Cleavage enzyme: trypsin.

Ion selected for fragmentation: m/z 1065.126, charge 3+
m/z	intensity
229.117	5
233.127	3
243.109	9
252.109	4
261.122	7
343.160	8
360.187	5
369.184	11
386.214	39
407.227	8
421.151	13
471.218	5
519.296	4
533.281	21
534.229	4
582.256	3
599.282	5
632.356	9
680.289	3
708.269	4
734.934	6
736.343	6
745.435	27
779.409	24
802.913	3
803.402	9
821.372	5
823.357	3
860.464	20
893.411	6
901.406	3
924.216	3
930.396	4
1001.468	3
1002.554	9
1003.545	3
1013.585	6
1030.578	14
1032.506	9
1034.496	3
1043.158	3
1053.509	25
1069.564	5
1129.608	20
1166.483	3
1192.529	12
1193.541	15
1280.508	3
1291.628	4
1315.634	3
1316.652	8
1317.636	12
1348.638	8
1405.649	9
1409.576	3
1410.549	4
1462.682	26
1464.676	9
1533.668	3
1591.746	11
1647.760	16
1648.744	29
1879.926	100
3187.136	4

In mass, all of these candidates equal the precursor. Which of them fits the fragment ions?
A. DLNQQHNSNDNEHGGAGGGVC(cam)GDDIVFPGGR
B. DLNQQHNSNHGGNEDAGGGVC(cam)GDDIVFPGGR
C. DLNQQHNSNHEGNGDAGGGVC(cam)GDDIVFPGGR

Option A, DLNQQHNSNDNEHGGAGGGVC(cam)GDDIVFPGGR. A count of matched b and y ions gives 20 for A, 17 for B and 17 for C.

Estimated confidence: secure, 99%
Peaks accounted for: 229.117 (b2) | 243.109 (internal-GGAG) | 252.109 (internal-HGG) | 343.160 (b3) | 369.184 (y4-NH3) | 386.214 (y4) | 471.218 (b4) | 533.281 (y5) | 582.256 (b5-NH3) | 599.282 (b5) | 632.356 (y6) | 736.343 (b6) | 745.435 (y7) | 860.464 (y8) | 1032.506 (y10) | 1166.483 (b10) | 1192.529 (y11) | 1193.541 (y11 isotope) | 1280.508 (b11) | 1291.628 (y12) | 1348.638 (y13) | 1405.649 (y14) | 1409.576 (b12) | 1462.682 (y15) | 1647.760 (y18)